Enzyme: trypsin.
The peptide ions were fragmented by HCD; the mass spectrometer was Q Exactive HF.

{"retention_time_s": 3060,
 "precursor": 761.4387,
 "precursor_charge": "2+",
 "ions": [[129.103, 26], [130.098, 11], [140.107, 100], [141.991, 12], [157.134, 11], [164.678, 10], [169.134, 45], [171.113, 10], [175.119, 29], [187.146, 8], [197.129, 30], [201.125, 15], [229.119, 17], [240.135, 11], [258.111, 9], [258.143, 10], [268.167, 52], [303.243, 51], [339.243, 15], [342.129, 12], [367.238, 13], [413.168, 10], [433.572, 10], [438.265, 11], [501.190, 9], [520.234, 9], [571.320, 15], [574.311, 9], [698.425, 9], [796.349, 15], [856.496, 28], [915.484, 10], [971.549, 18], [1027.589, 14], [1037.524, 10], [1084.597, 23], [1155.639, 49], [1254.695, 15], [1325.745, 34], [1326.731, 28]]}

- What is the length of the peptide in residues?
  14 residues.

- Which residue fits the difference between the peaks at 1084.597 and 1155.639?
  Observed difference: 71.042. Matching residue: alanine (A). Residue mass: 71.037.

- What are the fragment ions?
  175.119 = y1+ +R, 571.320 = y5+, 856.496 = y7+ +TK(+56.03), 1084.597 = y9+ +LD, 1155.639 = y10+ +A, 1254.695 = y11+ +V, 1325.745 = y12+ +A, 197.129 = b2+ +PV, 268.167 = b3+ +A, 367.238 = b4+ +V, 438.265 = b5+ +A, 169.134 = a2+, 171.113 = internal-VA, 201.125 = internal-LD-CO, 229.119 = internal-LD

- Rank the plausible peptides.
  PVAVALDTK(+56.03)GPEIR, probability 90%

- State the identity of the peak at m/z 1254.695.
  m/z 1254.695, ion y11+, the last 11 residues (VALDTKGPEIR), charge 1+.